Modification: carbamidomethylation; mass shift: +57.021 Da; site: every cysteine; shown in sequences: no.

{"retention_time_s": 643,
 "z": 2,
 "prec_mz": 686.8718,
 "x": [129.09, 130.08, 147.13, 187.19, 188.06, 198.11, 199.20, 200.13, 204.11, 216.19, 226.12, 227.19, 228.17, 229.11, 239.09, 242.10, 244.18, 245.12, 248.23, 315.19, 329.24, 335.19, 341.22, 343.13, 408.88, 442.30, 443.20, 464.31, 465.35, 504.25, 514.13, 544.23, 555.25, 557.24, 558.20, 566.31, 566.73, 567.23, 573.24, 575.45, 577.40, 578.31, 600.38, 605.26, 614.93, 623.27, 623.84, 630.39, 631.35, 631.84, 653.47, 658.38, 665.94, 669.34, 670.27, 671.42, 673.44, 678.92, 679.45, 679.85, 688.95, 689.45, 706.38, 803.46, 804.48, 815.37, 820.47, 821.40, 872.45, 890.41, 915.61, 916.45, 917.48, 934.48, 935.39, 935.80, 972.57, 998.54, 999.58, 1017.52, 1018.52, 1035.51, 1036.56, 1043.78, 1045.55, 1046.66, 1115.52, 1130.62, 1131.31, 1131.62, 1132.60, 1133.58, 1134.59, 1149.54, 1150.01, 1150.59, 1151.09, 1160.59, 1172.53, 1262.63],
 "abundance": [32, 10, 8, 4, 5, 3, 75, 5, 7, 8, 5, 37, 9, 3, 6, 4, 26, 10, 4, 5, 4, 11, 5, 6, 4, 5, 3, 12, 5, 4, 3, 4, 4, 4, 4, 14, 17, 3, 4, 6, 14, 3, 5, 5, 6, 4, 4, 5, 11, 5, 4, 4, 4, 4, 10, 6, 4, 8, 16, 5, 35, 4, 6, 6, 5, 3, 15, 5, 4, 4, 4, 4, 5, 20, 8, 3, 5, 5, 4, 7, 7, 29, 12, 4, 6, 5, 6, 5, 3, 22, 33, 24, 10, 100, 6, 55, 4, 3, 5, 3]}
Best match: ILELVDDENKGK (prob. 0.90)
Formula: C59H101N15O22
Calculated monoisotopic mass: 1371.7246 Da
Error: +3.3 ppm
Explained intensity: 18%
Cleavages seen: 5 of 11
From protein: Aspartate/glutamate/uridylate kinase (Nmar_0193, A9A1W8)
Taxon: Nitrosopumilus maritimus
Fragment annotation: 199.20 [a2] | 227.19 [b2] | 129.09 [y1-H2O] | 147.13 [y1] | 204.11 [y2] | 1017.52 [y9] | 575.45 [y5] | 315.19 [y3-NH3] | 187.19 [y2-NH3]

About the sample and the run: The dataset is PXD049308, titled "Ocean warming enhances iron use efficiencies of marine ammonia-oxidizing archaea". Sampled organism(s): Nitrosopumilus maritimus SCM1. Conditions of this sample: strain: SCM1; material: whole cells; medium: trace metal clean medium with 1 mM ammonia. Proteolysis was carried out with trypsin. MS used: Orbitrap Fusion. Fragment m/z values are accurate only to about 0.5.